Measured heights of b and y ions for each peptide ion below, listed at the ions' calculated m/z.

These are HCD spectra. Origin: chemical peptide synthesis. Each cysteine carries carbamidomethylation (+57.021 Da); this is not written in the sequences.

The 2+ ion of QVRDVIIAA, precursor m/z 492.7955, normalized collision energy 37
[161.092,270] "y2+"
[228.134,10] "b2+"
[250.135,27] "b4++"
[274.176,17] "y3+"
[299.669,38] "b5++"
[356.211,10] "b6++"
[384.235,20] "b3+"
[499.262,113] "b4+"
[598.331,443] "b5+"
[711.415,1000] "b6+"
[824.499,247] "b7+"
[895.536,24] "b8+"

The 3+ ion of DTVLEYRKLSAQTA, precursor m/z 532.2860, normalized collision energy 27
[191.103,206] "y2+"
[217.082,344] "b2+"
[316.150,128] "b3+"
[429.234,49] "b4+"
[519.291,98] "y9++"
[583.812,163] "y10++"
[590.314,27] "y6+"
[640.354,721] "y11++"
[689.888,1000] "y12++"
[702.878,85] "b12++"
[753.402,42] "b13++"

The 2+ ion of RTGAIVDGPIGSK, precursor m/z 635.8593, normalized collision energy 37
[147.113,237] "y1+"
[234.145,268] "y2+"
[258.156,10] "b2+"
[291.166,638] "y3+"
[299.687,47] "b6++"
[357.201,74] "b7++"
[385.711,87] "b8++"
[386.215,62] "b4+"
[404.250,23] "y4+"
[434.238,39] "b9++"
[499.299,243] "b5+"
[501.303,79] "y5+"
[558.325,381] "y6+"
[598.367,183] "b6+"
[673.352,64] "y7+"
[713.394,971] "b7+"
[770.416,1000] "b8+"
[772.420,40] "y8+"
[867.468,32] "b9+"
[980.552,138] "b10+"
[1013.563,26] "y11+"
[1037.574,173] "b11+"
[1114.610,11] "y12+"
[1124.606,78] "b12+"

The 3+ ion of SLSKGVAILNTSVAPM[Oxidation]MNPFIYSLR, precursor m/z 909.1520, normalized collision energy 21
[175.119,24] "y1+"
[201.123,35] "b2+"
[375.235,84] "y3+"
[492.298,34] "b10++"
[538.298,120] "y4+"
[542.822,85] "b11++"
[572.340,64] "b6+"
[586.338,109] "b12++"
[635.872,70] "b13++"
[671.390,229] "b14++"
[692.841,1000] "y11++"
[728.360,406] "y12++"
[756.461,110] "b8+"
[869.545,46] "b9+"
[895.504,131] "y7+"
[915.976,68] "b18++"
[1009.547,96] "y8+"
[1270.737,161] "b13+"
[1341.774,333] "b14+"
[1384.675,585] "y11+"
[1455.712,137] "y12+"

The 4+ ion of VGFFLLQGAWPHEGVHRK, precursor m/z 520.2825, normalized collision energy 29
[147.113,86] "y1+"
[157.097,101] "b2+"
[304.166,105] "b3+"
[431.736,152] "y7++"
[451.234,121] "b4+"
[480.262,561] "y8++"
[505.604,70] "y13+++"
[543.299,60] "y14+++"
[564.318,384] "b5+"
[573.302,211] "y9++"
[592.322,50] "y15+++"
[608.820,124] "y10++"
[637.331,1000] "y11++"
[677.402,126] "b6+"
[701.360,478] "y12++"
[725.405,58] "y6+"
[757.902,212] "y13++"
[814.444,132] "y14++"
[959.517,123] "y8+"

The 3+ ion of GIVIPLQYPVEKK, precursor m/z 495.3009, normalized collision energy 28
[147.113,28] "y1+"
[171.113,137] "b2+"
[270.181,116] "b3+"
[275.208,20] "y2+"
[300.689,11] "y5++"
[383.265,14] "b4+"
[446.250,14] "y7++"
[502.792,12] "y8++"
[551.319,1000] "y9++"
[600.372,66] "y5+"
[607.861,205] "y10++"
[657.395,131] "y11++"
[763.435,49] "y6+"
[891.493,54] "y7+"
[1004.578,16] "y8+"
[1101.630,101] "y9+"

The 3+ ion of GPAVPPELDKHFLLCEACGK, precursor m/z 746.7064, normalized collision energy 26
[147.113,7] "y1+"
[155.081,32] "b2+"
[204.134,5] "y2+"
[226.119,203] "b3+"
[325.187,208] "b4+"
[364.165,6] "y3+"
[422.240,7] "b5+"
[435.202,7] "y4+"
[564.245,4] "y5+"
[617.789,6] "y10++"
[681.836,23] "y11++"
[701.380,6] "b13++"
[724.275,9] "y6+"
[837.359,15] "y7+"
[876.446,6] "b9+"
[908.940,64] "y15++"
[950.443,19] "y8+"
[957.466,1000] "y16++"
[1007.000,37] "y17++"
[1042.519,24] "y18++"
[1234.571,8] "y10+"
[1362.666,6] "y11+"

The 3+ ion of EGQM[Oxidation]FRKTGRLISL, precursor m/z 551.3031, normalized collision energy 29
[132.102,514] "y1+"
[187.071,89] "b2+"
[219.134,592] "y2+"
[315.130,81] "b3+"
[332.218,17] "y3+"
[380.240,66] "y7++"
[444.287,65] "y8++"
[447.219,23] "b7++"
[497.742,51] "b8++"
[522.338,457] "y9++"
[595.872,1000] "y10++"
[658.425,301] "y6+"
[669.390,804] "y11++"
[717.388,96] "b12++"
[733.419,377] "y12++"
[759.472,342] "y7+"
[760.904,164] "b13++"
[761.930,570] "y13++"
[887.567,114] "y8+"

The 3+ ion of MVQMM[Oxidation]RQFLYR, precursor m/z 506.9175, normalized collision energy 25
[175.119,10] "y1+"
[231.116,124] "b2+"
[338.182,11] "y2+"
[359.175,34] "b3+"
[397.180,4] "b6++"
[441.751,17] "y6++"
[451.266,25] "y3+"
[461.209,8] "b7++"
[490.215,2] "b4+"
[515.269,46] "y7++"
[534.743,5] "b8++"
[580.789,199] "y8++"
[598.335,18] "y4+"
[637.251,2] "b5+"
[644.818,1000] "y9++"
[694.352,288] "y10++"
[726.393,5] "y5+"
[793.352,1] "b6+"

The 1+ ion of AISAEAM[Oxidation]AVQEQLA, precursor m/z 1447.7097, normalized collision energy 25
[543.277,85] "b6+"
[588.299,135] "y5+"
[690.313,304] "b7+"
[761.350,700] "b8+"
[860.418,1000] "b9+"
[905.440,122] "y8+"
[976.477,100] "y9+"
[988.477,337] "b10+"
[1117.519,633] "b11+"
[1245.578,431] "b12+"
[1358.662,420] "b13+"

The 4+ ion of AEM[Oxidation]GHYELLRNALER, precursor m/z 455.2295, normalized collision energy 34
[175.119,289] "y1+"
[201.087,158] "b2+"
[271.605,9] "b5++"
[304.162,57] "y2+"
[348.122,7] "b3+"
[379.717,48] "y6++"
[406.197,12] "b10+++"
[417.246,54] "y3+"
[426.238,9] "y10+++"
[436.259,148] "y7++"
[471.925,481] "y11+++"
[488.283,51] "y4+"
[490.932,274] "y12+++"
[492.801,345] "y8++"
[539.944,241] "y13+++"
[542.203,19] "b5+"
[557.322,510] "y9++"
[582.958,33] "y14+++"
[602.326,94] "y5+"
[638.854,1000] "y10++"
[665.814,7] "b11++"
[707.383,147] "y11++"
[735.894,318] "y12++"

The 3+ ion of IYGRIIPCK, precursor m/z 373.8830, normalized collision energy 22
[147.113,20] "y1+"
[202.602,2] "y3++"
[245.642,1] "b4++"
[259.144,1] "y4++"
[277.155,14] "b2+"
[302.184,7] "b5++"
[307.143,12] "y2+"
[358.726,3] "b6++"
[393.736,1] "y6++"
[404.196,104] "y3+"
[422.247,342] "y7++"
[490.277,7] "b4+"
[503.779,1000] "y8++"
[517.280,4] "y4+"
[603.361,85] "b5+"
[630.364,2] "y5+"
[716.445,4] "b6+"

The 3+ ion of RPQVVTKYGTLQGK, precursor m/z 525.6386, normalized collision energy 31
[147.113,208] "y1+"
[204.134,288] "y2+"
[241.148,42] "b4++"
[290.682,45] "b5++"
[332.193,147] "y3+"
[341.206,105] "b6++"
[382.220,172] "b3+"
[383.708,134] "y7++"
[405.253,38] "b7++"
[445.277,113] "y4+"
[447.756,179] "y8++"
[481.288,436] "b4+"
[486.785,317] "b8++"
[498.280,98] "y9++"
[515.296,57] "b9++"
[546.325,139] "y5+"
[547.814,36] "y10++"
[565.819,34] "b10++"
[580.357,698] "b5+"
[603.346,902] "y6+"
[622.362,70] "b11++"
[681.404,754] "b6+"
[686.391,59] "b12++"
[709.904,60] "y13++"
[714.902,39] "b13++"
[766.409,1000] "y7+"
[809.499,348] "b7+"
[894.504,137] "y8+"
[972.562,19] "b8+"
[995.552,139] "y9+"

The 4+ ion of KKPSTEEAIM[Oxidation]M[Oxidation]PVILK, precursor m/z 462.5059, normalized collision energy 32
[129.102,546] "b2++"
[147.113,423] "y1+"
[187.144,22] "y3++"
[257.197,66] "b2+"
[260.197,295] "y2+"
[285.205,123] "y5++"
[336.190,32] "b6++"
[358.722,19] "y6++"
[373.281,304] "y3+"
[377.862,130] "b10+++"
[400.711,90] "b7++"
[426.874,28] "b11+++"
[432.240,61] "y7++"
[436.230,696] "b8++"
[472.349,123] "y4+"
[492.772,979] "b9++"
[542.330,45] "b5+"
[566.289,295] "b10++"
[569.402,1000] "y5+"
[639.807,117] "b11++"
[671.372,47] "b6+"
[716.438,150] "y6+"
[737.868,23] "b13++"
[800.415,55] "b7+"
[863.473,43] "y7+"
[871.452,254] "b8+"
[984.536,43] "b9+"